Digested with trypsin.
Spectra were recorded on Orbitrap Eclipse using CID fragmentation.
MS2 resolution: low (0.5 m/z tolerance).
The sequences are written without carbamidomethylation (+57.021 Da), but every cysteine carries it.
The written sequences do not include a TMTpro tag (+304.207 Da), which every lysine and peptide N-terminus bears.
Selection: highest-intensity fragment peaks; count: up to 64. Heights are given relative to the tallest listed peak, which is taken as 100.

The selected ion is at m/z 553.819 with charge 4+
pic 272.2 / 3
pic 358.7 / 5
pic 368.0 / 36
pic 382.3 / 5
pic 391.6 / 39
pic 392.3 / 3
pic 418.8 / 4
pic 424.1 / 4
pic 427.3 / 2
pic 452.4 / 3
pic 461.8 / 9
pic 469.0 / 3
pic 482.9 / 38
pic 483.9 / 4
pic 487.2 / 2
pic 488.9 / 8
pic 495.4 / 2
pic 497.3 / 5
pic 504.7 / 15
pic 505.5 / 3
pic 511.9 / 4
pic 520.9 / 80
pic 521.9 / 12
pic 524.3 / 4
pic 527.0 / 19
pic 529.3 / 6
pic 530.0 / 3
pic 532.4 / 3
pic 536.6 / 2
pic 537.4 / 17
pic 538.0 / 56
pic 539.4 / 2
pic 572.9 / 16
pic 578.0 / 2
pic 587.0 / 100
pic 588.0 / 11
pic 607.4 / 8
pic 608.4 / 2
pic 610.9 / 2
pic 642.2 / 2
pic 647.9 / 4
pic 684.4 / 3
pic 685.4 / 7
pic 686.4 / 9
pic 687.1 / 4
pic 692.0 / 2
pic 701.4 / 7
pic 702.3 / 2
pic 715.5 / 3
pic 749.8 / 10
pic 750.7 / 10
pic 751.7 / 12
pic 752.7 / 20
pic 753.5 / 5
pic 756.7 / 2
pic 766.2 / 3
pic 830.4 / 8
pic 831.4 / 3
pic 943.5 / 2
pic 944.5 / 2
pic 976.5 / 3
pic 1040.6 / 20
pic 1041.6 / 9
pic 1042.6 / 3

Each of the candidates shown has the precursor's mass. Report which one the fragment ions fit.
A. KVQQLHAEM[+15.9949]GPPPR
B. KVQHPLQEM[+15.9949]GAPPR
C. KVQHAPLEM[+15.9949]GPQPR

C, i.e. KVQHAPLEM[+15.9949]GPQPR. The counts of b and y ions that match are 4 for A, 7 for B and 19 for C.

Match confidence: secure, 99%
What each peak is:
| m/z | ion |
|---|---|
| 272.2 | y2 |
| 497.3 | y4 |
| 701.4 | y6 |
| 830.4 | y7 |
| 943.5 | y8 |
| 1040.6 | y9 |
| 520.9 | y9++ |
| 482.9 | b3++ |
| 587.0 | b5++ |
| 692.0 | b7++ |
| 461.8 | b7+++ |
| 756.7 | b8++ |
| 504.7 | b8+++ |
| 572.9 | b10+++ |
| 537.4 | y5-NH3 |
| 702.3 | y6 iso1 |
| 831.4 | y7 iso1 |
| 1041.6 | y9 iso1 |